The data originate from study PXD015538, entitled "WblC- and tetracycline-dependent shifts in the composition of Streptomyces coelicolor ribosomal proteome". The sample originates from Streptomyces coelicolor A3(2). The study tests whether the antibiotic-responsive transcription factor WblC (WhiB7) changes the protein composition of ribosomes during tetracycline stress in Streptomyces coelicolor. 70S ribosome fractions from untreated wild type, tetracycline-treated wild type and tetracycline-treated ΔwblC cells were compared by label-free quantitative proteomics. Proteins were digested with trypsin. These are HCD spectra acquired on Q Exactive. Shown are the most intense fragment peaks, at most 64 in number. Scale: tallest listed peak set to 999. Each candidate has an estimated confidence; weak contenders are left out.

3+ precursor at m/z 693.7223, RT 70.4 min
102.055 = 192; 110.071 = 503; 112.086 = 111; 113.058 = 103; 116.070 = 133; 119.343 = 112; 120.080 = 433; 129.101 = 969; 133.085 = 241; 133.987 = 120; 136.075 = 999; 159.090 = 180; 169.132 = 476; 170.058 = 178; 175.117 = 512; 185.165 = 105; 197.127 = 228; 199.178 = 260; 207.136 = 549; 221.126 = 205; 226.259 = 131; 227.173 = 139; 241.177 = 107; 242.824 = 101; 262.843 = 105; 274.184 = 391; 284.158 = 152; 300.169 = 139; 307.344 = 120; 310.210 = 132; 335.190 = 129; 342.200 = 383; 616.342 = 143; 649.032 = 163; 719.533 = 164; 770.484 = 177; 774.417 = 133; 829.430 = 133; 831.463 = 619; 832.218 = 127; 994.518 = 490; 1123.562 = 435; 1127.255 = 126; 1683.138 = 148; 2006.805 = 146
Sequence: ILDRLYGYEVSPVLWKK, fairly high
Chemical formula: C100H155N23O25 | Calculated monoisotopic mass: 2078.1564 Da | Cleavages seen: 6 of 16 | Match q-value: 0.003 | Protein match: DNA topoisomerase 1 (topA, Q9X909) | Location: 162-178 | Protein's organism: Streptomyces coelicolor | Residues the ladder does not order: R4-G7, V10-S11, P12-K17
Ion assignments: 102.055 immonium E, 112.086 immonium R-NH3, 129.101 y(1)-H2O+, 136.075 immonium Y, 159.090 immonium W, 199.178 a(2)+, 227.173 b(2)+, 284.158 internal VSP, 310.210 internal PVL, 342.200 b(3)+, 770.484 y(6)+, 831.463 b(7)+, 994.518 b(8)+, 1123.562 b(9)+